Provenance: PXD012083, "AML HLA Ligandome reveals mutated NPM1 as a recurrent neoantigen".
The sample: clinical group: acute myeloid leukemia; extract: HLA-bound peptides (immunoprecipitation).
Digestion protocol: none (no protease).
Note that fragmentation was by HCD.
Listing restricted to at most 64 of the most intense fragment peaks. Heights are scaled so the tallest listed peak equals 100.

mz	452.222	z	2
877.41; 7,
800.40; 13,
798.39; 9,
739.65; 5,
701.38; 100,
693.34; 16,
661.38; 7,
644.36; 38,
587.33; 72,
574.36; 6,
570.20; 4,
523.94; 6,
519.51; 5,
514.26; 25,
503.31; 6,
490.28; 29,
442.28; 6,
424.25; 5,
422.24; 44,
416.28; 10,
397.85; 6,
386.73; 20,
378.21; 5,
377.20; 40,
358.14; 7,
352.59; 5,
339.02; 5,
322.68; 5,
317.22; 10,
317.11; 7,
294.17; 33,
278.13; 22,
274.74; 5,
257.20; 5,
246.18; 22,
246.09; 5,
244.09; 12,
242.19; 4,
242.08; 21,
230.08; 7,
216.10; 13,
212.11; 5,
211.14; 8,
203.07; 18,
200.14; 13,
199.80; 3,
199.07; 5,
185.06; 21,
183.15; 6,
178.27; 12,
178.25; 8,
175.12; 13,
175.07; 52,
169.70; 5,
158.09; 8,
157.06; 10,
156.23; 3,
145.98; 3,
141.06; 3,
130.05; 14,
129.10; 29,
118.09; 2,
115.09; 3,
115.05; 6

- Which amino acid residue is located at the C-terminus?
  Arginine [R].

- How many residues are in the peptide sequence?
  Peptide length = 9 residues.

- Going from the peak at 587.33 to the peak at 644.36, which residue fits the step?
  Gap of 57.03 observed, consistent with residue mass 57.02 for glycine (G).

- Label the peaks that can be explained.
  115.05 internal GG; 158.09 y1-NH3; 175.07 a2; 175.12 y1; 183.15 internal PL-CO; 185.06 b2-H2O; 203.07 b2; 211.14 internal PL; 242.08 b3-H2O; 278.13 y2; 294.17 y5^2; 317.11 b4; 322.68 y6^2; 377.20 y3; 490.28 y4; 587.33 y5; 644.36 y6; 701.38 y7

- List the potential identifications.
  DSGGPLVCR
Match probability: 99%
Lower-ranked matches: none